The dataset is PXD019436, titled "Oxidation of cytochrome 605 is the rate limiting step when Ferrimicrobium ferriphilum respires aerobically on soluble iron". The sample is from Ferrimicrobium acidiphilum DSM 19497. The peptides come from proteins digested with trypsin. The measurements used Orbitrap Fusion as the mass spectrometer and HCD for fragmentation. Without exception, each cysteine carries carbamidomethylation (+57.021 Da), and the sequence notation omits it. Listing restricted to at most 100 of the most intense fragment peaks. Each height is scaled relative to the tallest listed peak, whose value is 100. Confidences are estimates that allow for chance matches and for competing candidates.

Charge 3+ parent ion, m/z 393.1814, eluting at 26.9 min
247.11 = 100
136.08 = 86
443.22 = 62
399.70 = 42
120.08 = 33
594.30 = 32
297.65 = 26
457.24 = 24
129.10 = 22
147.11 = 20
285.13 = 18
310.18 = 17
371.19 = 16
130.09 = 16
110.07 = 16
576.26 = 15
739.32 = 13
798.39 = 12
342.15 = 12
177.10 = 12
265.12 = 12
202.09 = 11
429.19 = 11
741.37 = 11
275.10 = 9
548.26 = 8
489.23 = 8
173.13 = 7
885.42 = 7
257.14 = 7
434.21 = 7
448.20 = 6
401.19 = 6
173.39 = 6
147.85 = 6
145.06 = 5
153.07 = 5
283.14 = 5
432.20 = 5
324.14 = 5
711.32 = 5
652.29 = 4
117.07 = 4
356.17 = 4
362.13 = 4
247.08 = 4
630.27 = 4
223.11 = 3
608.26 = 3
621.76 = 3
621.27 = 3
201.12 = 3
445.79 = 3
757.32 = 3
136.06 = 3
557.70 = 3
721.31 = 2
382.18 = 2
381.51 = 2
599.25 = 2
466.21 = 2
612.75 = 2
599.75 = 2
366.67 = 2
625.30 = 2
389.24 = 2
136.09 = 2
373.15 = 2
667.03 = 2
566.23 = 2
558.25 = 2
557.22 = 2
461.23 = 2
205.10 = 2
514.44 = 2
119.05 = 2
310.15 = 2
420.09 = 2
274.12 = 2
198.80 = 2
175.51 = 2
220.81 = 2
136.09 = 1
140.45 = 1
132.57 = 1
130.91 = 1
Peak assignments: 147.11 -> y1 +K, 310.18 -> y2 +Y, 457.24 -> y3 +F, 594.30 -> y4 +H, 297.65 -> y4++, 741.37 -> y5 +F, 371.19 -> y5++, 798.39 -> y6 +G, 399.70 -> y6++, 885.42 -> y7 +S, 443.22 -> y7++, 129.10 -> y1-H2O, 130.09 -> y1-NH3, 434.21 -> y7-H2O++, 275.10 -> b2-H2O, 362.13 -> b3-H2O, 566.23 -> b5-H2O, 265.12 -> a2, 117.07 -> internal-SG-CO, 145.06 -> internal-SG, 177.10 -> internal-GF-CO, 205.10 -> internal-GF, 257.14 -> internal-FH-CO, 285.13 -> internal-FH, 342.15 -> internal-GFH, 429.19 -> internal-SGFH, 432.20 -> internal-FHF, 489.23 -> internal-GFHF, 110.07 -> immonium H, 120.08 -> immonium F, 136.08 -> immonium Y
Possible peptides:
1. EYSGFHFYK - 99%
Mods: none
Theoretical neutral mass: 1176.5240 Da
Mass error: -1.4 ppm
Explained intensity: 65%
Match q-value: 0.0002
Species: Ferrimicrobium acidiphilum
Order not fixed by the main ion series: E1-Y2